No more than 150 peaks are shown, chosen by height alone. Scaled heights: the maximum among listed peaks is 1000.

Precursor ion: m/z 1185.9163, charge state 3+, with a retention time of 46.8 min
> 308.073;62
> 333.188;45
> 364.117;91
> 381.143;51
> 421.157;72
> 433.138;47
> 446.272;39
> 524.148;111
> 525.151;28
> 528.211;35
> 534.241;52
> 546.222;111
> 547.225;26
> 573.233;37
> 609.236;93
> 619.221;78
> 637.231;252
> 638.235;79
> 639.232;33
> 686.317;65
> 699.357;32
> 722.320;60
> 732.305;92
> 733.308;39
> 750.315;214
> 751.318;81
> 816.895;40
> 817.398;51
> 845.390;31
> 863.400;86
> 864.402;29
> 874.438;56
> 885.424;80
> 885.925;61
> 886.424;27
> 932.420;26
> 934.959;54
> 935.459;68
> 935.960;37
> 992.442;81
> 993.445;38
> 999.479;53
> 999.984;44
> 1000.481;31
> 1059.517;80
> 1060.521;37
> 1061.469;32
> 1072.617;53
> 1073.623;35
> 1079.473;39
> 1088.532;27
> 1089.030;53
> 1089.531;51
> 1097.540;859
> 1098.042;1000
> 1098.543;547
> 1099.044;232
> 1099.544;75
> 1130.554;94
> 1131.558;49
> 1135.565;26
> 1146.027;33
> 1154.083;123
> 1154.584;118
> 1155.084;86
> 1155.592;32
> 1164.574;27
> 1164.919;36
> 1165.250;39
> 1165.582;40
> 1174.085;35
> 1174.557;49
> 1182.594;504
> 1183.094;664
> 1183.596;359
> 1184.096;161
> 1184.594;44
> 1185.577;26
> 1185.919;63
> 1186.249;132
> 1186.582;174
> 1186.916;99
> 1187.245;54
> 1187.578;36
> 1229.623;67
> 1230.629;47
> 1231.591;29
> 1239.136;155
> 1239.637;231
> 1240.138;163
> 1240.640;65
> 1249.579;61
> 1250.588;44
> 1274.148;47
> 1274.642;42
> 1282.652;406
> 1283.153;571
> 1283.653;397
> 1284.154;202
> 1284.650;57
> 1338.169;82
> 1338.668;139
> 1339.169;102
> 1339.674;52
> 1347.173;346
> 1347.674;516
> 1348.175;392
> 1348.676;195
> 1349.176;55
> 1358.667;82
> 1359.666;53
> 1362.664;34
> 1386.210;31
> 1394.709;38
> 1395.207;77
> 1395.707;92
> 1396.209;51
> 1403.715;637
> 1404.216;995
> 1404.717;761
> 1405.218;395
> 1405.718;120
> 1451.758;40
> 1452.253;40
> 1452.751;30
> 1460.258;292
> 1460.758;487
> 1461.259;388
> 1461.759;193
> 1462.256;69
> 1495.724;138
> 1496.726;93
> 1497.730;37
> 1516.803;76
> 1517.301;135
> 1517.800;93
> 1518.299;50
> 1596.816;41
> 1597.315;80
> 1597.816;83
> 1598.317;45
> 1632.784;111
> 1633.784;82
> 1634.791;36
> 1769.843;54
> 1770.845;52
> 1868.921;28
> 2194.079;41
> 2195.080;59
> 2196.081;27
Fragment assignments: 333.19 (y3) | 446.27 (y4) | 874.44 (y8) | 1059.52 (y10) | 1130.55 (y11) | 1229.62 (y12) | 1358.67 (y13) | 1495.72 (y14) | 1632.78 (y15) | 816.90 (y15^2) | 1769.84 (y16) | 885.42 (y16^2) | 1868.92 (y17) | 934.96 (y17^2) | 999.48 (y18^2) | 2194.08 (y20) | 1097.54 (y20^2) | 1154.08 (y21^2) | 1182.59 (y22^2) | 1239.14 (y23^2) | 1282.65 (y24^2) | 1347.17 (y25^2) | 1403.72 (y26^2) | 1460.26 (y27^2) | 1516.80 (y28^2) | 1596.82 (y29^2) | 364.12 (b3) | 524.15 (b4) | 637.23 (b5) | 750.32 (b6) | 863.40 (b7) | 992.44 (b8) | 1079.47 (b9) | 1249.58 (b11) | 1362.66 (b12) | 1088.53 (y20-H2O^2) | 1089.03 (y20-NH3^2) | 1174.09 (y22-NH3^2) | 1274.15 (y24-NH3^2) | 1338.17 (y25-H2O^2) | 1394.71 (y26-H2O^2) | 1395.21 (y26-NH3^2) | 573.23 (b5-CH4SO) | 619.22 (b5-H2O) | 686.32 (b6-CH4SO) | 732.31 (b6-H2O) | 845.39 (b7-H2O) | 1061.47 (b9-H2O) | 1174.56 (b10-H2O) | 1185.58 (b11-CH4SO) | 609.24 (a5) | 722.32 (a6) | 1185.92 (precursor^3) | 308.07 (int M(+15.99)C(+57.02)) | 421.16 (int M(+15.99)C(+57.02)L) | 534.24 (int M(+15.99)C(+57.02)LI) | 699.36 (int PVEVHH) | 525.15 (b4 iso1) | 638.24 (b5 iso1) | 733.31 (b6-H2O iso1) | 751.32 (b6 iso1) | 817.40 (y15^2 iso1) | 864.40 (b7 iso1) | 885.93 (y16^2 iso1) | 886.42 (y16^2 iso2) | 935.46 (y17^2 iso1) | 935.96 (y17^2 iso2) | 993.45 (b8 iso1) | 999.98 (y18^2 iso1) | 1000.48 (y18^2 iso2) | 1060.52 (y10 iso1) | 1089.53 (y20-NH3^2 iso1) | 1098.04 (y20^2 iso1) | 1098.54 (y20^2 iso2) | 1099.04 (y20^2 iso3) | 1131.56 (y11 iso1) | 1154.58 (y21^2 iso1) | 1155.08 (y21^2 iso2) | 1155.59 (y21^2 iso3) | 1183.09 (y22^2 iso1) | 1183.60 (y22^2 iso2) | 1184.10 (y22^2 iso3) | 1186.25 (precursor^3 iso1) | 1186.58 (precursor^3 iso2) | 1186.92 (precursor^3 iso3) | 1230.63 (y12 iso1) | 1239.64 (y23^2 iso1) | 1240.14 (y23^2 iso2) | 1240.64 (y23^2 iso3) | 1250.59 (b11 iso1) | 1274.64 (y24-NH3^2 iso1) | 1283.15 (y24^2 iso1) | 1283.65 (y24^2 iso2) | 1284.15 (y24^2 iso3) | 1338.67 (y25-H2O^2 iso1) | 1339.17 (y25-H2O^2 iso2) | 1339.67 (y25-H2O^2 iso3) | 1347.67 (y25^2 iso1) | 1348.18 (y25^2 iso2) | 1348.68 (y25^2 iso3) | 1359.67 (y13 iso1) | 1395.71 (y26-NH3^2 iso1) | 1396.21 (y26-NH3^2 iso2) | 1404.22 (y26^2 iso1) | 1404.72 (y26^2 iso2) | 1405.22 (y26^2 iso3) | 1460.76 (y27^2 iso1) | 1461.26 (y27^2 iso2) | 1461.76 (y27^2 iso3) | 1496.73 (y14 iso1) | 1497.73 (y14 iso2) | 1517.30 (y28^2 iso1) | 1517.80 (y28^2 iso2) | 1518.30 (y28^2 iso3) | 1597.32 (y29^2 iso1) | 1597.82 (y29^2 iso2) | 1598.32 (y29^2 iso3) | 1633.78 (y15 iso1) | 1634.79 (y15 iso2) | 1770.85 (y16 iso1) | 2195.08 (y20 iso1) | 2196.08 (y20 iso2)
ID: SEM(+15.99)C(+57.02)LILESLGIPVEVHHHEVAGQGQNEIGTR
ID confidence: 99%
Modifications: oxidation on M3 and carbamidomethylation on C4
Elemental formula: C150H243N45O51S2
Explained intensity: 93%
Backbone bonds with an ion: 22 of 31
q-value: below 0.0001
Observed mass: 3554.727 Da
Stretches of unproven order: S1-M3, P13-V14, G23-Q24, G25-E28, G30-R32

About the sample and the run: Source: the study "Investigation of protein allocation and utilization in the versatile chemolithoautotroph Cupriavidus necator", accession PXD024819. Organism(s): Cupriavidus necator H16. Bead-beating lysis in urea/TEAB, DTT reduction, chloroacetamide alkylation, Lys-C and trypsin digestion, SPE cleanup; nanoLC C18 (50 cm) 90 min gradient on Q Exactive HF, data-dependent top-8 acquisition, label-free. The sample: strain: H16 (DSM 428); genome: GCA_000009285.2; material: whole cells; setting: chemostat steady state; medium: minimal medium, ammonium limitation (fructose carbon source); dilution rate: 0.20 per hour. Protease: trypsin. The measurements used Q Exactive HF as the mass spectrometer and HCD for fragmentation.